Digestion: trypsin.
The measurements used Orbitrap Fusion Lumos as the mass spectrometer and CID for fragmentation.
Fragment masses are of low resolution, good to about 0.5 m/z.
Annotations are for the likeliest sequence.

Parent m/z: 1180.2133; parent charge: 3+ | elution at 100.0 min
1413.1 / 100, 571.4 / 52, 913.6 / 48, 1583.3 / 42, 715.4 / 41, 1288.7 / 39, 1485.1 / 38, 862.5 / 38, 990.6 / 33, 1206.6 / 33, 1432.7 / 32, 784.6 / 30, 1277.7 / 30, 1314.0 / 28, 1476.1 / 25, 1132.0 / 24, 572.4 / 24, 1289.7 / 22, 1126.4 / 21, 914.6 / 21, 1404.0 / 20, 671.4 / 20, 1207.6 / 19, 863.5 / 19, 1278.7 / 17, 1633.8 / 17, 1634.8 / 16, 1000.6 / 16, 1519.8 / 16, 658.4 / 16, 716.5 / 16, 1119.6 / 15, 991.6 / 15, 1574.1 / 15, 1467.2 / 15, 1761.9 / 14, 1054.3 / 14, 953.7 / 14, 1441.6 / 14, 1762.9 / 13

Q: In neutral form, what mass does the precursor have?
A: Result 3537.618 Da; calc: (m/z − 1.00728) × 3.

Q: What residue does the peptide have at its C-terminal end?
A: Arginine, written R.

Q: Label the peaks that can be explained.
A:
- 571.4: y5
- 658.4: y6
- 715.4: y7
- 862.5: y8
- 990.6: y9
- 1119.6: y10
- 1206.6: y11
- 1277.7: y12
- 953.7: y18(2+)
- 1054.3: y20(2+)
- 1126.4: y22(2+)
- 1314.0: y25(2+)
- 671.4: b5
- 784.6: b6
- 913.6: b7
- 1000.6: b8
- 1288.7: b10
- 1432.7: b12
- 1519.8: b13
- 1633.8: b14
- 1761.9: b16
- 1132.0: b20(2+)
- 1441.6: b26(2+)
- 1485.1: b27(2+)
- 716.5: y7 13C
- 863.5: y8 13C
- 914.6: b7 13C
- 991.6: y9 13C
- 1207.6: y11 13C
- 1278.7: y12 13C
- 1289.7: b10 13C
- 1634.8: b14 13C
- 1762.9: b16 13C

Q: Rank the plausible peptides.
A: (tmt)-GGVEVLESC(cam)QGSSNGAQDQEASEQFGSPVAER
Probability correct: 99%
Next best: nothing close

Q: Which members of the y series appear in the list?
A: y5, y6, y7, y8, y9, y10, y11, y12, y18, y20, y22 and y25.